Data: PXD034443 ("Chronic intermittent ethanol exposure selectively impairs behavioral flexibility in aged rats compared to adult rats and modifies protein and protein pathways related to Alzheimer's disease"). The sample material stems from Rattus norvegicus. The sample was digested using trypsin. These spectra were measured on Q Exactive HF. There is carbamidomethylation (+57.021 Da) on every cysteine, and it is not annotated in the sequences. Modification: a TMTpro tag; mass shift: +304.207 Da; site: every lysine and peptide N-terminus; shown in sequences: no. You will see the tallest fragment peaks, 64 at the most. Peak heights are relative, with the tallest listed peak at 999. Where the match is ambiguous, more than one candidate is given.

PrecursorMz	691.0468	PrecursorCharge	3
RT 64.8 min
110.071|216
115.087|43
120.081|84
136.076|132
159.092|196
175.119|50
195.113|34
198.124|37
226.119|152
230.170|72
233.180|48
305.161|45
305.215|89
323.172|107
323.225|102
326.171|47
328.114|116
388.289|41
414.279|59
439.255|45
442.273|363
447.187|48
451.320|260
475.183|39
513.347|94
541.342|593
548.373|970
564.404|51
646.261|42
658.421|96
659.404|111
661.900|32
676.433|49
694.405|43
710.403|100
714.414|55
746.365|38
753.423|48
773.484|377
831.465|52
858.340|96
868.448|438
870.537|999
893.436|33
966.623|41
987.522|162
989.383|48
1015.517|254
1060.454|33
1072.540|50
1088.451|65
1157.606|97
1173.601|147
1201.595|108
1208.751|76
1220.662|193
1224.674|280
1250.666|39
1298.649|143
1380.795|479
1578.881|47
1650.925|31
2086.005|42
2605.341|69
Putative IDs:
#1 HVPDDFWPPQPK - 99%
Modifications: only the fixed ones | Molecular formula: C86[13C]14H145N19[15N]4O24 | Monoisotopic mass: 2070.1184 Da | Precursor mass error: +0.1 ppm | Explained intensity: 69% | Backbone bonds with an ion: 10 of 11 | Protein match: Protein flightless-1 homolog (Flii, Q5RKI5) | Residues: 716-727 | Species: Rattus norvegicus | Residues whose order the peaks leave open: P3-D4
Peak labels: 110.071 -> immonium H | 120.081 -> immonium F | 159.092 -> immonium W | 195.113 -> PP internal | 198.124 -> PQ-CO internal | 226.119 -> PQ internal | 305.215 -> cleaved tag | 323.172 -> PPQ internal | 328.114 -> PDD internal | 414.279 -> a1 | 442.273 -> b1 | 451.320 -> y1 | 475.183 -> PDDF internal | 513.347 -> a2 | 541.342 -> b2 | 548.373 -> y2 | 658.421 -> y3-H2O | 659.404 -> y3-NH3 | 676.433 -> y3 | 753.423 -> b4 | 773.484 -> y4 | 868.448 -> b5 | 870.537 -> y5 | 987.522 -> a6 | 1015.517 -> b6 | 1173.601 -> a7 | 1201.595 -> b7 | 1298.649 -> b8